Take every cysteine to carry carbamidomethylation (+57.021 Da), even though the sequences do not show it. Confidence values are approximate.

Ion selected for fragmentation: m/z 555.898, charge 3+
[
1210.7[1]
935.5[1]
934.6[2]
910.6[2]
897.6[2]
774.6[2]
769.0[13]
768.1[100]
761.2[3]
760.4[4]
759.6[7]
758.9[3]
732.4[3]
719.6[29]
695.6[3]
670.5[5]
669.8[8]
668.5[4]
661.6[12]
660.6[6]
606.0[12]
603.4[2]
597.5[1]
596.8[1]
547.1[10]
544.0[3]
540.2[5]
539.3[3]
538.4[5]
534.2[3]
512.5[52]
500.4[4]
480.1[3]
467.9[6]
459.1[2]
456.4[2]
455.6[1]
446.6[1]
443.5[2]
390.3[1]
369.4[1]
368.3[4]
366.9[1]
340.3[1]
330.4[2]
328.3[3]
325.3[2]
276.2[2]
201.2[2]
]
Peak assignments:
  328.3 b3
  456.4 b4
  467.9 y7++
  480.1 y11+++
  500.4 y4
  512.5 y12+++
  603.4 b5
  606.0 y9++
  669.8 y10++
  719.6 y11++
  732.4 b6
  768.1 y12++
  774.6 y6
  934.6 y7
  935.5 y7 isotope
Candidates, best first:
1. MPVQFECNCSHEK, probability 99%
Monoisotopic mass: 1664.6745 Da; Bonds covered: 8 of 12; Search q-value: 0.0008; From protein: 33 kDa chaperonin (hslO, A6QEG4); Location: 232-244

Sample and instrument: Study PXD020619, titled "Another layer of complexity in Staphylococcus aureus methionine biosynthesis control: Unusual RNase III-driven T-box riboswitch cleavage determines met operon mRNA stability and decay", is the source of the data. The analysed material came from Staphylococcus aureus subsp. aureus str. Newman. Experimental condition: strain: Newman; material: cells; medium: chemically defined medium without methionine; treatment: methionine addition after methionine deprivation; dose: 10 mM methionine. Protease for the digest: trypsin. Fragments were measured at unit resolution, so match them within 0.5 m/z.